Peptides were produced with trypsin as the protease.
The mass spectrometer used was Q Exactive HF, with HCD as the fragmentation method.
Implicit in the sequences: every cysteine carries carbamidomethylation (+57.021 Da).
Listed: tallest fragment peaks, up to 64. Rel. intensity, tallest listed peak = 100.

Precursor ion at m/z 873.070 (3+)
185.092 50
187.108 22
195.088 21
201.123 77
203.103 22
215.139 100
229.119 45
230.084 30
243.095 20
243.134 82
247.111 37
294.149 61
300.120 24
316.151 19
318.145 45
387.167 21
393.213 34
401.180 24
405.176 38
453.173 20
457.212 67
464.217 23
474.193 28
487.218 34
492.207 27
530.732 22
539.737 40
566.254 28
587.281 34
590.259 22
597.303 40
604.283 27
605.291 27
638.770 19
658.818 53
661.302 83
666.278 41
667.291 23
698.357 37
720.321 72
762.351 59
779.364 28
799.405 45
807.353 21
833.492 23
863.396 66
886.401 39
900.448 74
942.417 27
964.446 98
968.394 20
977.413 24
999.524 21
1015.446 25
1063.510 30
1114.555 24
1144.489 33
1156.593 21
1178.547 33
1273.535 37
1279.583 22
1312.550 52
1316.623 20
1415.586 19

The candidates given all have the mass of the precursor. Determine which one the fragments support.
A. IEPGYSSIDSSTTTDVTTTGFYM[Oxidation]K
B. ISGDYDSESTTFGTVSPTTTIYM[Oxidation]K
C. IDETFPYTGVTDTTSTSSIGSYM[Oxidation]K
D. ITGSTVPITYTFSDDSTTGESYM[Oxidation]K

Option: A; peptide: IEPGYSSIDSSTTTDVTTTGFYM[Oxidation]K.

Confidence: 99%
Fragment matches: y2 = 294.15; y3 = 457.21; y4 = 604.28; y5 = 661.30; y6 = 762.35; y7 = 863.40; y8 = 964.45; y9 = 1063.51; y10 = 1178.55; y11 = 1279.58; b2 = 243.13; y3-CH4SO = 393.21; y5-CH4SO = 597.30; y7-CH4SO = 799.41; y8-CH4SO = 900.45; a2 = 215.14; int SID = 316.15; int PGY = 318.15; int PGYS = 405.18; int PGYSS = 492.21; int PGYSSI = 605.29